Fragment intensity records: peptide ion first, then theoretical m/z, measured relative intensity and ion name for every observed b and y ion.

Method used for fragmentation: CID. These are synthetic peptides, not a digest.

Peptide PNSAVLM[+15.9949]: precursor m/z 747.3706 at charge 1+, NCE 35
(212.103 3.0) (b2),(279.137 10.0) (y2),(299.135 15.0) (b3),(370.172 21.0) (b4),(378.206 7.0) (y3),(449.243 4.0) (y4),(469.241 68.0) (b5),(536.275 12.0) (y5)
(582.325 100.0) (b6),(650.318 1.0) (y6)

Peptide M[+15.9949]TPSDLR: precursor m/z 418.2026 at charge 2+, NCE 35
(175.119 18.0) (y1),(249.090 57.0) (b2),(288.203 100.0) (y2),(294.161 2.0) (y5(2+)),(344.685 4.0) (y6(2+)),(346.143 10.0) (b3),(403.230 13.0) (y3),(433.175 3.0) (b4)
(490.262 5.0) (y4),(548.202 67.0) (b5),(587.315 100.0) (y5),(661.286 8.0) (b6),(688.362 6.0) (y6)

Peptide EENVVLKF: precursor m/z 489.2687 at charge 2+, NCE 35
(166.086 23.0) (y1),(259.092 3.0) (b2),(294.181 53.0) (y2),(360.226 3.0) (y6(2+)),(373.135 2.0) (b3),(407.265 55.0) (y3),(424.747 2.0) (y7(2+)),(472.204 11.0) (b4)
(506.334 100.0) (y4),(571.272 5.0) (b5),(605.402 4.0) (y5),(684.356 14.0) (b6),(719.445 9.0) (y6),(812.451 16.0) (b7)

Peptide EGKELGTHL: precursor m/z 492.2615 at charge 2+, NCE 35
(269.161 11.1) (y2),(399.229 22.2) (y7(2+)),(426.714 100.0) (b8(2+)),(427.230 88.9) (y4),(540.314 33.3) (y5),(669.357 22.2) (y6)

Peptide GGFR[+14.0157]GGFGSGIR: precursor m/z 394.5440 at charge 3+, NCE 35
(115.050 3.0) (b2),(144.605 6.0) (y2(2+)),(173.116 3.0) (y3(2+)),(175.119 9.0) (y1),(216.621 20.0) (b4(2+)),(245.132 29.0) (b5(2+)),(262.119 12.0) (b3),(273.643 11.0) (b6(2+))
(288.203 10.0) (y2),(318.677 31.0) (y6(2+)),(345.224 69.0) (y3),(347.177 59.0) (b7(2+)),(375.698 53.0) (y8(2+)),(419.204 19.0) (b9(2+)),(432.235 61.0) (b4),(447.714 7.0) (b10(2+))
(460.757 21.0) (y9(2+)),(489.257 100.0) (b5),(504.257 3.0) (b11(2+)),(534.291 47.0) (y10(2+)),(546.278 38.0) (b6),(636.346 5.0) (y6),(693.347 29.0) (b7),(750.368 10.0) (b8)

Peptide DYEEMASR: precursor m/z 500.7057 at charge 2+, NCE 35
(175.119 5.0) (y1),(232.618 4.0) (y4(2+)),(262.151 23.0) (y2),(279.098 39.0) (b2),(333.188 33.0) (y3),(361.661 5.0) (y6(2+)),(408.140 23.0) (b3),(443.192 5.0) (y7(2+))
(464.229 33.0) (y4),(537.183 18.0) (b4),(593.271 59.0) (y5),(668.223 14.0) (b5),(722.314 100.0) (y6),(739.260 18.0) (b6),(826.292 5.0) (b7)

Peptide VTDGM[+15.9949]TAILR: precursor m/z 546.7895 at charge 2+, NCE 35
(175.119 4.0) (y1),(201.123 23.0) (b2),(288.203 14.0) (y2),(316.150 4.0) (b3),(373.172 1.0) (b4),(401.287 9.0) (y3),(446.731 25.0) (y8(2+)),(472.324 6.0) (y4)
(520.207 2.0) (b5),(573.372 8.0) (y5),(621.255 1.0) (b6),(692.292 2.0) (b7),(720.407 2.0) (y6),(777.429 11.0) (y7),(805.376 4.0) (b8),(892.456 100.0) (y8)
(918.460 2.0) (b9)

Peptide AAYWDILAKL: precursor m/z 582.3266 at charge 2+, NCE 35
(260.197 21.0) (y2),(306.145 5.0) (b3),(331.234 11.0) (y3),(444.318 9.0) (y4),(492.224 10.0) (b4),(511.289 69.0) (y8(2+)),(516.779 82.0) (b9(2+)),(546.808 4.0) (y9(2+))
(557.402 7.0) (y5),(607.251 6.0) (b5),(672.429 16.0) (y6),(720.335 28.0) (b6),(833.419 29.0) (b7),(858.508 25.0) (y7),(904.456 100.0) (b8),(1021.572 15.0) (y8)
(1032.551 35.0) (b9)

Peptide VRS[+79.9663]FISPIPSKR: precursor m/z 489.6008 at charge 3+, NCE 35
(175.119 60.0) (y1),(212.091 1.0) (b3(2+)),(244.153 65.0) (y4(2+)),(256.177 4.0) (b2),(300.695 7.0) (y5(2+)),(303.214 11.0) (y2),(342.167 6.0) (b5(2+)),(349.221 49.0) (y6(2+))
(385.683 43.0) (b6(2+)),(390.246 20.0) (y3),(392.737 68.0) (y7(2+)),(423.175 4.0) (b3),(434.210 100.0) (b7(2+)),(449.279 3.0) (y8(2+)),(522.814 6.0) (y9(2+)),(539.278 18.0) (b9(2+))
(570.244 1.0) (b4),(582.794 1.0) (b10(2+)),(600.383 13.0) (y5),(606.313 6.0) (y10(2+)),(683.328 39.0) (b5),(684.363 15.0) (y11(2+)),(697.436 43.0) (y6),(770.360 25.0) (b6)
(784.468 11.0) (y7),(980.497 20.0) (b8)

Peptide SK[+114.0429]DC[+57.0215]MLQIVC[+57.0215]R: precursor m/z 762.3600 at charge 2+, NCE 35
(330.177 16.0) (b2),(335.150 54.0) (y2),(425.183 1.0) (b6(2+)),(434.218 100.0) (y3),(445.204 23.0) (b3),(489.213 1.0) (b7(2+)),(540.262 3.0) (y8(2+)),(545.755 2.0) (b8(2+))
(547.302 84.0) (y4),(605.235 7.0) (b4),(675.361 92.0) (y5),(718.844 24.0) (y10(2+)),(736.275 37.0) (b5),(788.445 54.0) (y6),(849.359 44.0) (b6),(919.485 28.0) (y7)
(977.418 40.0) (b7),(1079.516 52.0) (y8),(1090.502 62.0) (b8),(1189.570 49.0) (b9),(1194.543 98.0) (y9),(1349.601 21.0) (b10)

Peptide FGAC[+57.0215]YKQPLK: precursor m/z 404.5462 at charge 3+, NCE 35
(130.602 1.0) (y2(2+)),(147.113 2.0) (y1),(205.097 5.0) (b2),(357.250 3.0) (y3),(468.752 4.0) (y7(2+)),(476.721 2.0) (b8(2+)),(485.308 2.0) (y4),(504.271 31.0) (y8(2+))
(532.781 100.0) (y9(2+))